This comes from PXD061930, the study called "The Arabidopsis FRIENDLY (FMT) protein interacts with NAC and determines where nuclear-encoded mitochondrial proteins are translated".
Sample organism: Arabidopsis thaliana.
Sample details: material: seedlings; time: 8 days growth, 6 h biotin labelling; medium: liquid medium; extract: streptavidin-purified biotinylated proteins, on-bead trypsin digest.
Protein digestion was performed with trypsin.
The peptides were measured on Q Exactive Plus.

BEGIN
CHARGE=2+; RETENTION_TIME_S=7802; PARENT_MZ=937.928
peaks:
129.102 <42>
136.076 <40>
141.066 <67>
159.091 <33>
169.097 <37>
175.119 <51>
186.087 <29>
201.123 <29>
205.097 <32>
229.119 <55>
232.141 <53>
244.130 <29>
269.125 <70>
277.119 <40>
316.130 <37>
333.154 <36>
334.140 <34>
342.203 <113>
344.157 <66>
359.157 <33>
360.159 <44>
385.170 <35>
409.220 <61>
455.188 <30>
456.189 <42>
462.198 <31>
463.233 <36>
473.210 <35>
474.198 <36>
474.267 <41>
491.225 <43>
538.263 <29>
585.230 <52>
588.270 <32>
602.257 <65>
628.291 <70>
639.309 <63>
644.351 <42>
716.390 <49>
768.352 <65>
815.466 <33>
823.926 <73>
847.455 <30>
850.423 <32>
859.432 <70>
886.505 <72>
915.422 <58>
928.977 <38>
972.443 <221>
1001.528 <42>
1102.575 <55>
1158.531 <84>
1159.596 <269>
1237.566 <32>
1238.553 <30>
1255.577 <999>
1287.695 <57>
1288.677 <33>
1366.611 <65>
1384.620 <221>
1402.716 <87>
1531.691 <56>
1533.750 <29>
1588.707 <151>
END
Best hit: GTQGFEPWGFETESFR
Match probability: 90%
Other candidates: none close
Theoretical neutral mass: 1873.8271 Da | Matched intensity: 63% | Bonds covered: 12 of 15 | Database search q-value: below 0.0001 | Residues whose order the peaks leave open: G1-Q3, S14-F15
Peak identities:
m/z 175.12: y1
m/z 409.22: y3
m/z 538.26: y4
m/z 639.31: y5
m/z 768.35: y6
m/z 915.42: y7
m/z 972.44: y8
m/z 1158.53: y9
m/z 1255.58: y10
m/z 628.29: y10++
m/z 1384.62: y11
m/z 1531.69: y12
m/z 1588.71: y13
m/z 344.16: b4
m/z 491.23: b5
m/z 1237.57: y10-H2O
m/z 1238.55: y10-NH3
m/z 1366.61: y11-H2O
m/z 141.07: b2-H2O
m/z 269.13: b3-H2O
m/z 473.21: b5-H2O
m/z 474.20: b5-NH3
m/z 602.26: b6-H2O
m/z 463.23: a5
m/z 186.09: int(QG)
m/z 205.10: int(GF)
m/z 277.12: int(FE)
m/z 316.13: int(GFE-H2O)
m/z 333.15: int(QGF)
m/z 334.14: int(GFE)
m/z 462.20: int(QGFE)
m/z 159.09: immonium W
Likely also present: IDLMDKGTDAVEILEGR [z=2] - b2 229.12, y2 232.14, b3 342.20, y4 474.27, b5 588.27, y6 716.39, y7 815.47, y8 886.51, y9 1001.53, y10 1102.58, y11 1159.60, y12 1287.70, y13 1402.72, y14 1533.75